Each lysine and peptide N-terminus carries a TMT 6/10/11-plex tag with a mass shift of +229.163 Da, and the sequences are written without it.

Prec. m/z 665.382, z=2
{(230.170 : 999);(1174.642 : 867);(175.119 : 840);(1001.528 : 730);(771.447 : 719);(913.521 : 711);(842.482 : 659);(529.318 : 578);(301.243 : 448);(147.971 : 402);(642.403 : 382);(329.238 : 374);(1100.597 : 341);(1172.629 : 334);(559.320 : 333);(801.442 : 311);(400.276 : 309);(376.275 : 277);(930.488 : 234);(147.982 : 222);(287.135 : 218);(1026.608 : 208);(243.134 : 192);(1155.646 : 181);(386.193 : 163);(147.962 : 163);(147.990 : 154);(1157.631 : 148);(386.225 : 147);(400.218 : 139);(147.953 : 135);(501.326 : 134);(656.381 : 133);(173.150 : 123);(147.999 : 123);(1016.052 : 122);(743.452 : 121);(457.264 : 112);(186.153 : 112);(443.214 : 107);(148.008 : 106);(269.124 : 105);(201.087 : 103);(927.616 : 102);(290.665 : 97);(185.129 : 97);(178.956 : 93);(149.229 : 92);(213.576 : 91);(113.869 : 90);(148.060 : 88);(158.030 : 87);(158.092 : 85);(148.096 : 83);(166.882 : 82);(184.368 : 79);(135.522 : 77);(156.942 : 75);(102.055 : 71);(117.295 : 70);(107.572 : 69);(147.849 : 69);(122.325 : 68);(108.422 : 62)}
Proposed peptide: VAELEAALQ[Deamidated]R
Confidence: 0.99
Alternatives: none in contention
Modified residues: deamidation on Q9 | Share of listed intensity explained: 63% | Cleavages seen: 9 of 9 | Protein match: Keratin, type II cytoskeletal 8 (KRT8, A0A8C0TLW9) | Precursor neutral mass: 1328.749 Da
Assignments:
102.055: Imm-E
158.092: y1-NH3
175.119: y1
185.129: internal-AL
201.087: internal-AE
230.170: intact tag
243.134: internal-EL
287.135: y2-NH3
301.243: a1
329.238: b1
400.218: y3-NH3
400.276: b2
443.214: internal-AELE
501.326: a3
529.318: b3
559.320: y5
642.403: b4
656.381: precursor-H2O++
743.452: a5
771.447: b5
801.442: y7
842.482: b6
913.521: b7
930.488: y8
1001.528: y9
1026.608: b8
1155.646: b9

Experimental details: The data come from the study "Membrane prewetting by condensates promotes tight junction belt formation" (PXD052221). The specimen is from Canis lupus familiaris. Sample details: strain: MDCK-II. Proteolysis: trypsin. Instrument: Orbitrap Fusion Lumos.